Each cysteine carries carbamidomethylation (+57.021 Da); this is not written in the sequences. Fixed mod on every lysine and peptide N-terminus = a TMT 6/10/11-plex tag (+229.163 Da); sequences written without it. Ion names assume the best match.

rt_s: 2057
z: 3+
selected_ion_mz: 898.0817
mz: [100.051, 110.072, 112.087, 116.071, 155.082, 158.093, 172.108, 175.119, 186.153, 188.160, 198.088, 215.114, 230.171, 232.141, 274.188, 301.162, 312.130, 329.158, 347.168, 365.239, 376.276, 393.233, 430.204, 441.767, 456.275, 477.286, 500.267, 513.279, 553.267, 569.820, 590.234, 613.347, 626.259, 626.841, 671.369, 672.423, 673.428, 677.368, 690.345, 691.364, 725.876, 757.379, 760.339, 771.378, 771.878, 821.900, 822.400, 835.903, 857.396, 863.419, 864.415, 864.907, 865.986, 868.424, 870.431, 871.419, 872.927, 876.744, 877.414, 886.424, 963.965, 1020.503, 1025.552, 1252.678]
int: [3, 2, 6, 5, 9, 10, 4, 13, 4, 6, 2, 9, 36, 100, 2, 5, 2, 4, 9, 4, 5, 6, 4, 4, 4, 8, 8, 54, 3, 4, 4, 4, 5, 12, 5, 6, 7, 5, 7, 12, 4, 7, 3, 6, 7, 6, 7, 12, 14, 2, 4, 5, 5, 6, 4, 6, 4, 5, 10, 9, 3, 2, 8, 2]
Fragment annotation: y1 175.119 | y2 232.141 | y3 347.168 | b1 393.233 | b2 553.267 | b4 1025.552 | b4++ 513.279 | b5++ 569.820 | b6 1252.678 | b6++ 626.841 | b7++ 691.364 | b8++ 771.378 | b9++ 835.903 | b10++ 886.424 | y1-NH3 158.093 | y2-NH3 215.114 | y3-H2O 329.158 | b10-H2O++ 877.414 | a1 365.239 | imm. R-NH3 112.087 | intact tag 230.171 | b8++ isotope 771.878
Matches: {"YCKDINECETP[+15.9949]GICMN[+0.9840]GR": "60%", "YCKDINECETPGICM[+15.9949]N[+0.9840]GR": "35%"}
From protein: Fibrillin-1 (Fbn1, Q61554)
Position in protein: 612-629
Precursor neutral mass: 2691.223 Da

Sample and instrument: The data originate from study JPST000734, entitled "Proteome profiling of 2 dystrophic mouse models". This one is from Mus musculus. Protein digestion was performed with trypsin. Measured on Q Exactive (HCD).